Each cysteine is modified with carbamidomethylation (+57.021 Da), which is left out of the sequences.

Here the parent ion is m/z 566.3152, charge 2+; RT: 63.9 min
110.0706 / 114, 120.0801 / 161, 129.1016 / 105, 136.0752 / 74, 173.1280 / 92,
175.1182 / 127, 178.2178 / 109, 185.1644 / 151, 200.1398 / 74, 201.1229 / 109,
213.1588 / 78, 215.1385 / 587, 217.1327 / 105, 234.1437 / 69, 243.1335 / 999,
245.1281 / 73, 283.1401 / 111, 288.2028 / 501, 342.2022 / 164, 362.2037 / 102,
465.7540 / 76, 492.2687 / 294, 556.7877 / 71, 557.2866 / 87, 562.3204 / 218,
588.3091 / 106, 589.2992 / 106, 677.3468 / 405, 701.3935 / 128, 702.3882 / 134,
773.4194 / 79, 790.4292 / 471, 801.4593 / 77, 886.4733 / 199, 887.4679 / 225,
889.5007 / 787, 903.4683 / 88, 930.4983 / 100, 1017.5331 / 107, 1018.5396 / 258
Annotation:
y2 234.14
y3 362.20
y5 562.32
y6 677.35
y7 790.43
y8 889.50
y9 1018.54
b2 243.13
b3 342.20
y1-H2O 129.10
a2 215.14
internal-SL-CO 173.13
internal-VL-CO 185.16
internal-SL 201.12
internal-VL 213.16
Potential peptides:
- IEVLDSLQSK (99%)
PTMs: none
Cleavages seen: 7 of 9
Measured neutral mass: 1130.616 Da

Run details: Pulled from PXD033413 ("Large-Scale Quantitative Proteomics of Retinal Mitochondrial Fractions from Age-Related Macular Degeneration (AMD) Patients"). Taxon: Homo sapiens. Experimental condition: material: retinal pigment epithelium, organelle-enriched fraction; clinical group: no AMD (Minnesota Grading System stage 1). Protease used: trypsin. These spectra were measured on Orbitrap Fusion Lumos.